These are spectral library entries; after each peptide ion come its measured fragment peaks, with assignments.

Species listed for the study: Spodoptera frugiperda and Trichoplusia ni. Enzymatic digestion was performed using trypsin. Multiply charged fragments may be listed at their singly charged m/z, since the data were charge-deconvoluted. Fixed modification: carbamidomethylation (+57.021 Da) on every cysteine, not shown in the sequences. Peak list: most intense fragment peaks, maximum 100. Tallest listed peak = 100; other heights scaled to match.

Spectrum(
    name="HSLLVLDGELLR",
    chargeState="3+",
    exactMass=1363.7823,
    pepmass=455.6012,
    mzs=[136.868,177.367,183.148,198.627,211.145,216.323,225.099,239.088,239.162,271.174,288.201,324.229,342.237,401.288,451.267,522.345,550.333,587.355,702.379,815.462],
    intensities=[6,7,8,7,44,7,16,33,93,10,9,14,13,14,40,8,41,41,100,15],
    annotation=["","","","","","","b2","","","y2-NH3","y2","","","y3","b4","","b5","y5","y6","y7"]
)
How sure: 0.99